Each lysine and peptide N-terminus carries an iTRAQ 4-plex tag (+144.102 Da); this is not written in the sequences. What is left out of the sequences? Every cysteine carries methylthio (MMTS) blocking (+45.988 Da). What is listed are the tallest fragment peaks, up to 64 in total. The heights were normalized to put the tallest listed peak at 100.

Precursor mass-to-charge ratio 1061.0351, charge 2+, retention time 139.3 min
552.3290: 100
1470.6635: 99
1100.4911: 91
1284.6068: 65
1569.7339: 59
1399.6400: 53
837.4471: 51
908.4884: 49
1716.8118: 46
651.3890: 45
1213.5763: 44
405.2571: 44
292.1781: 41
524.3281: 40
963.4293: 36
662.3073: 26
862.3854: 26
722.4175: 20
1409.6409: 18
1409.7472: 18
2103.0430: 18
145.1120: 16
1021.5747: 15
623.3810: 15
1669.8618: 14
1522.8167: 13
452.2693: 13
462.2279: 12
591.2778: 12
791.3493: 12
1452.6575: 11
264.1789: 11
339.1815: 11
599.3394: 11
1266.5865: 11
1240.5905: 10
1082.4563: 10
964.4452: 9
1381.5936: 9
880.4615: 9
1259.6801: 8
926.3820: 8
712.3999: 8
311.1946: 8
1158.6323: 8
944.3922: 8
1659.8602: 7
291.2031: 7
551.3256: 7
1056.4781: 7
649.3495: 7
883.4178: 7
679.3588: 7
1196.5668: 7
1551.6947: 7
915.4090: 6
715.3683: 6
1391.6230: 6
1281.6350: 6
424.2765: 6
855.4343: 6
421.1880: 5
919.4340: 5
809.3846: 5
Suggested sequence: FLFVADAIHTAEAETGER (prob. 99%)
Calculated mass: 2120.0660 Da
Intensity explained: 76%
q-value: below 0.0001
Annotated peaks: 462.23 = y_4, 591.28 = y_5, 662.31 = y_6, 791.35 = y_7, 862.39 = y_8, 963.43 = y_9, 1100.49 = y_10, 1213.58 = y_11, 1284.61 = y_12, 1399.64 = y_13, 1470.66 = y_14, 1569.73 = y_15, 1716.81 = y_16, 292.18 = b_1, 405.26 = b_2, 552.33 = b_3, 651.39 = b_4, 722.42 = b_5, 837.45 = b_6, 908.49 = b_7, 1021.57 = b_8, 1158.63 = b_9, 1259.68 = b_10, 1659.86 = b_14, 1196.57 = y_11-NH3, 1266.59 = y_12-H2O, 1452.66 = y_14-H2O, 264.18 = a_1, 524.33 = a_3

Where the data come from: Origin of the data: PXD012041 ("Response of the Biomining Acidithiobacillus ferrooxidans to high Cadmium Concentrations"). Sample organism: Acidithiobacillus ferrooxidans ATCC 53993. Sample conditions: strain: ATCC 53993; material: cells; itraq mix: control (114), adapted to 100 mM CdSO4 (115), 60 min shock in 75 mM CdSO4 (116). The protein sample was treated with trypsin for digestion. Note that the instrument was TripleTOF 5600.